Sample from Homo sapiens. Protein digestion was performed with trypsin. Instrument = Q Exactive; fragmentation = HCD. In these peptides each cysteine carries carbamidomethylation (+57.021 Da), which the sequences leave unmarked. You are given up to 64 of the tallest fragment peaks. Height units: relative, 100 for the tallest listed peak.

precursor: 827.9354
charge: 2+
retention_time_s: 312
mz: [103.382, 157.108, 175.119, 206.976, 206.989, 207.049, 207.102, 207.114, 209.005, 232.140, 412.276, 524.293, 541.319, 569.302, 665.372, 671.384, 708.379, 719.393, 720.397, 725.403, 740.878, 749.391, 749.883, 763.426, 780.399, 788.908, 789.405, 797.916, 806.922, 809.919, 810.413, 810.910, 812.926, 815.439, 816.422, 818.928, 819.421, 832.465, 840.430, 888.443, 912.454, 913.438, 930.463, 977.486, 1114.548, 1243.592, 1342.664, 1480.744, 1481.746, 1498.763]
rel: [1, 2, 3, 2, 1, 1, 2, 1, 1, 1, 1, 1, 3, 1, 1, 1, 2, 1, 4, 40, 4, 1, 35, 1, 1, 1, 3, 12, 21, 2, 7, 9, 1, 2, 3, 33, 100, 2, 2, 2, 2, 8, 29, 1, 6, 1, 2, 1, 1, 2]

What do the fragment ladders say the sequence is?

Since the precursor at m/z 827.9354 has charge 2+, its neutral mass is 1653.856 Da.

From the C-terminus, the y series, with water plus one proton (19.018) as its origin:
y1 175.119: +156.101 = R
y2 232.140: +57.021 = G
y ion 725.403: +493.263 = a stretch of undetermined residues
y ion 840.430: +115.027 = D
y ion 977.486: +137.056 = H
y ion 1114.548: +137.062 = H
y ion 1243.592: +129.044 = E
y ion 1342.664: +99.072 = V
y ion 1498.763: +156.099 = R
From the end of the y ladder to the whole peptide (MH+): 156.10 = R

The b ions, taken from the N-terminus, build up from a proton (1.007):
b ion 412.276: +411.269 = a stretch of undetermined residues
b ion 541.319: +129.043 = E
b ion 815.439: +274.120 = a gap consistent with H + H
b ion 930.463: +115.024 = D
b ion 1480.744: +550.281 = a stretch of undetermined residues
Remaining mass between the last b ion and MH+ - H2O: 156.11 = R

So far the sequence reads RRVEHHD{493.263}GR, with masses in place of the unread parts.

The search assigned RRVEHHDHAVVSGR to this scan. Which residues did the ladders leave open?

493.263 Da is HAVVS, whose residues add up to 493.265.
Calculated mass 1653.856 Da; observed 1653.856 Da.

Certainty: secure, 99%
Assigned peaks:
ion	m/z
y1	175.119
y2	232.140
y7	725.403
y8	840.430
y9	977.486
y10	1114.548
y11	1243.592
y12	1342.664
y13	1498.763
y13++	749.883
b3	412.276
b4	541.319
b6	815.439
b7	930.463
b13	1480.744
b13++	740.878
y1-H2O	157.108
y7-NH3	708.379
y13-NH3	1481.746
b4-NH3	524.293
b7-H2O	912.454
b7-NH3	913.438
precursor-H2O++	818.928
precursor-NH3++	819.421